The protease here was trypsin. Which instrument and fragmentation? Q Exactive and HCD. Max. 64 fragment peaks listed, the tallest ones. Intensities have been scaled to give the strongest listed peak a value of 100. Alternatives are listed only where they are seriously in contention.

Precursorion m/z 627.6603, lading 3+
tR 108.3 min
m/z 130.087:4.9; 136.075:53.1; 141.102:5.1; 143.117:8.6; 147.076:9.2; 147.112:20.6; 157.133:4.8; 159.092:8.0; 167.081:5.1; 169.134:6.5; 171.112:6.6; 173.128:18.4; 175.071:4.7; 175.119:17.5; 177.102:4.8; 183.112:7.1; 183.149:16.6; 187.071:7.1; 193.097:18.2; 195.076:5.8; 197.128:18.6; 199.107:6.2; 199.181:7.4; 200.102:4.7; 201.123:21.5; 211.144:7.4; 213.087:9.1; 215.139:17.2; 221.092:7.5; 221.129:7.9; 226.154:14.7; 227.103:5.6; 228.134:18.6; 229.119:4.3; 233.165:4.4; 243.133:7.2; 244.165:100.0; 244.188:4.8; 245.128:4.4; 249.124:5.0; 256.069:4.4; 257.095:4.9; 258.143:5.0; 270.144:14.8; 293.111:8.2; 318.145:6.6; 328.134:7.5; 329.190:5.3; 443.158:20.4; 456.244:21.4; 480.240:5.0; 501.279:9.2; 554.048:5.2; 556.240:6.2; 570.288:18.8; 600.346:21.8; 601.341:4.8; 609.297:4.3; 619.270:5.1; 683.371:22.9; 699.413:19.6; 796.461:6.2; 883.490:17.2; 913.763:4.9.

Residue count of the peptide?
Residue count: 17.

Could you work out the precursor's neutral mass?
Neutral mass = 3 × (m/z − 1.00728) = 1879.959 Da.

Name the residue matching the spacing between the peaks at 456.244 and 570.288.
The step is 114.044; asparagine (N) has residue mass 114.043 and matches it.

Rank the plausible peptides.
SSLGYEITFSLLNPDPK 99%

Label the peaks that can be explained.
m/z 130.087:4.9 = y1-NH3; 136.075:53.1 = Y immonium; 141.102:5.1 = none; 143.117:8.6 = none; 147.076:9.2 = a2; 147.112:20.6 = y1; 157.133:4.8 = none; 159.092:8.0 = none; 167.081:5.1 = none; 169.134:6.5 = none; 171.112:6.6 = none; 173.128:18.4 = none; 175.071:4.7 = b2; 175.119:17.5 = none; 177.102:4.8 = none; 183.112:7.1 = none; 183.149:16.6 = none; 187.071:7.1 = none; 193.097:18.2 = none; 195.076:5.8 = none; 197.128:18.6 = none; 199.107:6.2 = none; 199.181:7.4 = none; 200.102:4.7 = none; 201.123:21.5 = none; 211.144:7.4 = none; 213.087:9.1 = none; 215.139:17.2 = none; 221.092:7.5 = none; 221.129:7.9 = none; 226.154:14.7 = y2-H2O; 227.103:5.6 = none; 228.134:18.6 = none; 229.119:4.3 = none; 233.165:4.4 = none; 243.133:7.2 = none; 244.165:100.0 = y2; 244.188:4.8 = none; 245.128:4.4 = none; 249.124:5.0 = none; 256.069:4.4 = none; 257.095:4.9 = none; 258.143:5.0 = int. SLG; 270.144:14.8 = b3-H2O; 293.111:8.2 = none; 318.145:6.6 = none; 328.134:7.5 = none; 329.190:5.3 = none; 443.158:20.4 = none; 456.244:21.4 = y4; 480.240:5.0 = none; 501.279:9.2 = none; 554.048:5.2 = none; 556.240:6.2 = none; 570.288:18.8 = y5; 600.346:21.8 = none; 601.341:4.8 = none; 609.297:4.3 = none; 619.270:5.1 = b6-H2O; 683.371:22.9 = y6; 699.413:19.6 = none; 796.461:6.2 = y7; 883.490:17.2 = y8; 913.763:4.9 = none.

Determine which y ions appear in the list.
y1, y2, y4, y5, y6, y7 and y8.

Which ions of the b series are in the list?
b2.

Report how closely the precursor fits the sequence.
m/z (calc) = 627.6595; error = +1.2 ppm.